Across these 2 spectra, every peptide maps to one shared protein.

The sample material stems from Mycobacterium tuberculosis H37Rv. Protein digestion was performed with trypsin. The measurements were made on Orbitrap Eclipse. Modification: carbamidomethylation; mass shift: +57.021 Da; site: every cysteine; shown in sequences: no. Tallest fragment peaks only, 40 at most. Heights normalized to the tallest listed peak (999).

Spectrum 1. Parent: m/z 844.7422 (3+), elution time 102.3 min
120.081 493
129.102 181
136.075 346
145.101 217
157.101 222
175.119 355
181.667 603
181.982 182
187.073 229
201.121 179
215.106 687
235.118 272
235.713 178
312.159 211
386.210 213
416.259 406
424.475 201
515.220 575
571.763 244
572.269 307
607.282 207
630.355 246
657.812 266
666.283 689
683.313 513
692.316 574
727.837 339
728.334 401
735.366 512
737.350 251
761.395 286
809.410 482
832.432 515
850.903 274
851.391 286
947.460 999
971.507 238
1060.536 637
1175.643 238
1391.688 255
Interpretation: AEVGGHDPHELATSALDAMVDAAVR (0.99)
Peak assignments:
y1: 175.119
y4: 416.259
y6: 630.355
y7: 761.395
y8: 832.432
y9: 947.460
y10: 1060.536
b7: 666.283
b10^2: 515.220
b11^2: 571.763
b12^2: 607.282
b13^2: 657.812
b17^2: 850.903
b14-H2O^2: 692.316
b15-H2O^2: 727.837
internal DA: 187.073
internal PH: 235.118
b11^2+i: 572.269
b15-H2O^2+i: 728.334

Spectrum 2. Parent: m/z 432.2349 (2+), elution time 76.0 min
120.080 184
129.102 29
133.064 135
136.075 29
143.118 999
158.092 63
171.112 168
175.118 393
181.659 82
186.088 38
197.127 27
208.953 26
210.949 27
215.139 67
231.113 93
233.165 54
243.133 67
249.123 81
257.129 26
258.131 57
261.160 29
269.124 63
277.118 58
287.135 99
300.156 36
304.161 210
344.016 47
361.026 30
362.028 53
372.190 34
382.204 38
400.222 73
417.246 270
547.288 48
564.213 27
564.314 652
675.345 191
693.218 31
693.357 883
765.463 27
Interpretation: GLEFLER (0.99)
Peak assignments:
y1: 175.118
y2: 304.161
y3: 417.246
y4: 564.314
y5: 693.357
b2: 171.112
b3: 300.156
y1-NH3: 158.092
y2-NH3: 287.135
y3-NH3: 400.222
y4-NH3: 547.288
y5-H2O: 675.345
a2: 143.118
internal LE-CO: 215.139
internal FL-CO: 233.165
internal LE: 243.133
internal EF-CO: 249.123
internal FL: 261.160
internal EF: 277.118
imm. F: 120.080

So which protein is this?
Probable helicase HelZ (helZ, I6YCF3).

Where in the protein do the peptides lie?
AEVGGHDPHELATSALDAMVDAAVR (181-205), GLEFLER (465-471).

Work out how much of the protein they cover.
32 of 1013 residues covered (3%).